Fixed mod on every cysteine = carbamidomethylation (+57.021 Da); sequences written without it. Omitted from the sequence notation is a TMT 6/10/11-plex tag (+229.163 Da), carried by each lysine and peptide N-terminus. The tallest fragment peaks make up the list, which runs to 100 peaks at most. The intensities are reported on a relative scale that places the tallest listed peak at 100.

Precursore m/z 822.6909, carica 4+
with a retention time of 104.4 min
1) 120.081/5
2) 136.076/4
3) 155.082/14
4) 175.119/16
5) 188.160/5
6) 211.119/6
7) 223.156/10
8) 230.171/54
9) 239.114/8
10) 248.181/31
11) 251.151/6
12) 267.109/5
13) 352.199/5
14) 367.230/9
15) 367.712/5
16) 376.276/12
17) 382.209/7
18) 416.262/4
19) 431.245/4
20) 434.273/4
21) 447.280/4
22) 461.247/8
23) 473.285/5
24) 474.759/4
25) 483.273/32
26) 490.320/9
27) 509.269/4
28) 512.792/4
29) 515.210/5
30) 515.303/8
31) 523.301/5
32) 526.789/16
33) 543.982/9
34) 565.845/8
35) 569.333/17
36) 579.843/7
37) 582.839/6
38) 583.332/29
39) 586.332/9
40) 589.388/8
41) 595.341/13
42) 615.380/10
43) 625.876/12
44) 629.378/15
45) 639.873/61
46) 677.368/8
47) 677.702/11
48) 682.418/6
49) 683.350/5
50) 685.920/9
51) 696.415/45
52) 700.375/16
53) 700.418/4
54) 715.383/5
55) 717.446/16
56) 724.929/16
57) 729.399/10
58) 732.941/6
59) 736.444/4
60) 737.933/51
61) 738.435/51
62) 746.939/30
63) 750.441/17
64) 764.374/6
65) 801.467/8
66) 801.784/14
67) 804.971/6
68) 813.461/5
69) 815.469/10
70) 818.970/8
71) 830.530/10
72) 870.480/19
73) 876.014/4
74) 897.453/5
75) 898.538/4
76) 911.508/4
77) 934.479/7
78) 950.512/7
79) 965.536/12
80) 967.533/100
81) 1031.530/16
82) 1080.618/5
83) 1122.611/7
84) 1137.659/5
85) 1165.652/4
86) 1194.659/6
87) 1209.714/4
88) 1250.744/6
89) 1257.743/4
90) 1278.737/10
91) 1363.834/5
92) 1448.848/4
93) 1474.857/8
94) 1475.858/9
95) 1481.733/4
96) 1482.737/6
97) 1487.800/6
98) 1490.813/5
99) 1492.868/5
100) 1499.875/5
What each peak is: 175.12 = y1, 416.26 = y3, 764.37 = y6, 934.48 = y8, 1031.53 = y9, 367.23 = b1, 595.34 = b3, 251.15 = b4+++, 965.54 = b6, 483.27 = b6++, 526.79 = b7++, 1165.65 = b8, 583.33 = b8++, 1278.74 = b9, 639.87 = b9++, 696.42 = b10++, 1492.87 = b11, 746.94 = b11++, 815.47 = b12++, 543.98 = b12+++, 677.37 = b16+++, 715.38 = b17+++, 586.33 = y5-CH4SO, 700.38 = y6-CH4SO, 813.46 = y7-CH4SO, 870.48 = y8-CH4SO, 967.53 = y9-CH4SO, 1080.62 = y10-CH4SO, 1194.66 = y11-CH4SO, 1481.73 = y14-CH4SO, 367.71 = b4-NH3++, 474.76 = b6-NH3++, 1474.86 = b11-H2O, 737.93 = b11-H2O++, 1137.66 = a8, 1250.74 = a9, 155.08 = PG internal, 211.12 = TH-CO internal, 239.11 = TH internal, 352.20 = LTH internal, 382.21 = NLPG internal, 230.17 = intact tag, 677.70 = b16+++ M+1, 738.44 = b11-H2O++ M+1, 1475.86 = b11-H2O M+1, 1482.74 = y14-CH4SO M+1
Likeliest peptide: HLDRVDSILLTHIGDDNLPGINSM[+15.9949]LQR
Confidence in the match: 99%
Could also be: nothing close
Calculated monoisotopic mass: 3286.7295 Da; Precursor error: +1.5 ppm; Bonds covered: 17 of 26; Residues whose order the peaks leave open: L2-D3, V5-D6, I13-D16, G20-I21, N22-M24, L25-Q26

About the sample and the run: Taxon: Mus musculus. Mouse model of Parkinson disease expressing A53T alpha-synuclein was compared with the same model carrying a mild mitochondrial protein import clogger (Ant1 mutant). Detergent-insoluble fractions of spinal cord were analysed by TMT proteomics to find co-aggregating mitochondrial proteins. Conditions of this sample: material: spinal cord, Triton X-100 insoluble fraction; extract: 0.5% Triton X-100 insoluble fraction. Digestion protease: trypsin. Data were collected on Orbitrap Fusion Lumos.